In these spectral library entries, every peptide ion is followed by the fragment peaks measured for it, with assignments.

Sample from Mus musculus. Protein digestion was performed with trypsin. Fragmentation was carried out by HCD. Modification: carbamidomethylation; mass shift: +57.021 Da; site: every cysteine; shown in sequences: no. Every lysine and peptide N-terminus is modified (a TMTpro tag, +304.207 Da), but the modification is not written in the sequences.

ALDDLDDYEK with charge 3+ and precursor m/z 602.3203
{136.076, 972} "imm(Y)", {173.129, 14}, {185.056, 15}, {201.123, 46} "int LD-CO", {203.066, 23} "int DD-CO"
{229.118, 63} "int LD", {230.170, 29}, {231.061, 56} "int DD", {232.177, 20}, {233.180, 31}
{251.103, 146} "int DY-CO", {265.118, 45} "int YE-CO", {279.098, 45} "int DY", {279.134, 43}, {281.680, 40} "y2-H2O^2+"
{293.113, 42} "int YE", {305.214, 58} "tag ion", {326.135, 15}, {344.145, 76} "int LDD", {348.119, 36}
{348.256, 17} "a1", {360.198, 15}, {372.216, 20} "y3^2+", {376.251, 152} "b1", {388.288, 33}
{393.738, 17}, {394.125, 15} "int DDY", {416.741, 13}, {420.241, 44}, {450.317, 35}
{451.320, 857} "y1", {459.173, 21} "int DDLD", {489.336, 152} "b2", {533.325, 43}, {550.388, 190}
{562.352, 129} "y2-H2O", {579.359, 35}, {580.362, 652} "y2", {604.362, 198} "b3", {661.383, 55}
{663.472, 15}, {718.386, 49}, {719.389, 999} "b4", {725.416, 13} "y3-H2O", {742.414, 14}
{743.425, 152} "y3", {750.506, 15}, {759.383, 13}, {776.411, 129}, {832.473, 139} "b5"
{840.438, 15} "y4-H2O", {858.453, 89} "y4", {925.496, 17}, {939.473, 18}, {947.500, 145} "b6"
{955.470, 22} "y5-H2O", {973.479, 74} "y5", {1044.517, 28} "b7-H2O", {1054.503, 16}, {1061.524, 27}
{1062.527, 703} "b7", {1123.521, 62}, {1141.532, 28}, {1225.593, 16} "b8"
Match confidence: 99%

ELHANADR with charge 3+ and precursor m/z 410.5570
{141.066, 27}, {158.056, 24}, {158.092, 120} "y1-NH3", {166.061, 46}, {169.061, 25}
{173.095, 30}, {175.119, 568} "y1", {181.108, 41} "int HA-CO", {186.087, 80} "int AN", {187.071, 18} "int AD"
{209.103, 68} "int HA", {212.103, 28}, {219.198, 81}, {223.155, 44} "int LH-CO", {230.170, 15}
{234.124, 33}, {251.150, 69} "int LH", {255.109, 23}, {257.124, 21} "int ANA", {263.140, 117}
{265.156, 20}, {273.119, 81} "y2-NH3", {283.140, 17}, {290.146, 25} "y2", {305.214, 51} "tag ion"
{320.708, 16}, {321.209, 23}, {323.146, 16} "int HAN", {328.706, 175}, {338.244, 42}
{342.164, 241} "y6^2+", {342.704, 175} "b3^2+", {344.156, 51} "y3-NH3", {352.196, 16}, {361.183, 87} "y3"
{377.263, 35}, {378.222, 32} "b4^2+", {392.245, 23}, {398.706, 44} "y7^2+", {404.881, 22} "precursor-NH3^3+"
{406.262, 96} "a1", {433.253, 38}, {434.257, 861} "b1", {435.242, 27} "b5^2+", {441.173, 23}
{458.199, 95} "y4-NH3", {470.762, 16} "b6^2+", {475.226, 380} "y4", {486.195, 24}, {509.210, 28}
{519.346, 155} "a2", {529.236, 59} "y5-NH3", {534.763, 16}, {535.263, 31}, {546.262, 999} "y5"
{546.335, 38}, {547.341, 815} "b2", {556.247, 16}, {557.230, 28}, {666.294, 21} "y6-NH3"
{683.322, 250} "y6", {684.399, 23} "b3", {796.406, 140} "y7", {925.449, 38}
Match confidence: 99%